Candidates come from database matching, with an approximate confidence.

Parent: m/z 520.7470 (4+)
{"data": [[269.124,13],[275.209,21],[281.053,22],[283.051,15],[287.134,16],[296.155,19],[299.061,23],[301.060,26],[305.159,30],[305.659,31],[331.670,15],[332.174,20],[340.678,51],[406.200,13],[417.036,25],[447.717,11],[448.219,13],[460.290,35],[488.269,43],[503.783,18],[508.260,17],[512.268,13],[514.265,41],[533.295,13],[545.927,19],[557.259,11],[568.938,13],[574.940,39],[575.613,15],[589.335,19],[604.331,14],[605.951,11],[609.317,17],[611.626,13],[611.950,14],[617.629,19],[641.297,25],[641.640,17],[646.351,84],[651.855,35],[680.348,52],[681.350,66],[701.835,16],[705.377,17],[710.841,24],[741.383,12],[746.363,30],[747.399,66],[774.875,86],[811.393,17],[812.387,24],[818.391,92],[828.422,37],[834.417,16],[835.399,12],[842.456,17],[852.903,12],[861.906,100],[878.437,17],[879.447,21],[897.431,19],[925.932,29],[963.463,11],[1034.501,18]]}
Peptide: SAAGASSGAEEKAEETAEEKK
Confidence in the match: 0.99
Competing matches: -
Formula: C83H138N24O38
Monoisotopic mass: 2078.9604 Da
Precursor error: -0.7 ppm
Bond coverage: 15 of 20
Protein: Translation initiation factor IF-3 (infC, Q1DES4)
Protein positions: 210-230
Observed mass: 2078.959 Da
Order taken from the database: S1-A2, E10-K12
What each peak is: 275.209 y2; 533.295 y4; 604.331 y5; 705.377 y6; 834.417 y7; 963.463 y8; 1034.501 y9; 710.841 y12^2+; 746.363 y13^2+; 774.875 y14^2+; 818.391 y15^2+; 545.927 y15^3+; 861.906 y16^2+; 574.940 y16^3+; 897.431 y17^2+; 925.932 y18^2+; 617.629 y18^3+; 641.297 y19^3+; 287.134 b4; 701.835 y12-H2O^2+; 852.903 y16-H2O^2+; 269.124 b4-H2O
Likely interfering peptide: VRHDTAMTGEATLR (3+), giving 460.290 y4; 508.260 b4; 589.335 y5; 646.351 y6; 680.348 b6; 747.399 y7; 811.393 b7; 878.437 y8

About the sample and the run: The sample was obtained from Myxococcus xanthus DK 1622. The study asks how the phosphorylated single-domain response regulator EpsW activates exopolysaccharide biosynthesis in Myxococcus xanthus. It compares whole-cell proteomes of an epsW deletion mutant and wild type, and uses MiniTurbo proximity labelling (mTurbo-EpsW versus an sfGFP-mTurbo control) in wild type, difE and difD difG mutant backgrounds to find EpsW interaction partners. The sample: strain: DK1622 background; material: cells. The digesting enzyme was trypsin. The instrument in this experiment was Orbitrap Exploris 480; ions were fragmented by HCD.